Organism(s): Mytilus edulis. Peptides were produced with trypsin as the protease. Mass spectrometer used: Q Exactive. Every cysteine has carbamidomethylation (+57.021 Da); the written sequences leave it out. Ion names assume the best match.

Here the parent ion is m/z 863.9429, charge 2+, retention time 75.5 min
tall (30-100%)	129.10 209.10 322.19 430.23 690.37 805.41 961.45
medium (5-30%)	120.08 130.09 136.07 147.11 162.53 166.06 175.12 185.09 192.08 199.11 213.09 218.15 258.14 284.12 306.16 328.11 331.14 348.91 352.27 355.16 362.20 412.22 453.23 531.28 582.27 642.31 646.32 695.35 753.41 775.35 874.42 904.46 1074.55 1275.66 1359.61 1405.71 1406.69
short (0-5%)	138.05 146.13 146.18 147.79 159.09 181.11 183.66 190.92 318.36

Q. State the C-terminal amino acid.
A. K, lysine.

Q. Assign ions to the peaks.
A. {"147.11": "y1 +K", "362.20": "y3 +SQ", "690.37": "y7", "805.41": "y8 +N[Deamidated]", "904.46": "y9 +V", "1405.71": "y13", "209.10": "b2 +AH", "322.19": "b3 +I", "453.23": "b4 +M", "582.27": "b5 +E", "695.35": "b6 +I", "129.10": "y1-H2O", "130.09": "y1-NH3", "258.14": "y2-NH3", "181.11": "a2", "430.23": "int(TISQ)"}

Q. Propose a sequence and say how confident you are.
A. AHIMEIQVN[Deamidated]GGTISQK - near certain

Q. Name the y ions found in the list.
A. y1, y3, y7, y8, y9 and y13.

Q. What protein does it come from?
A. RP-L3e (MEDL_31145, A0A8S3S6J4), residues 178 to 193; number of other genes with the same peptide: 1.

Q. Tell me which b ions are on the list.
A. b2, b3, b4, b5 and b6.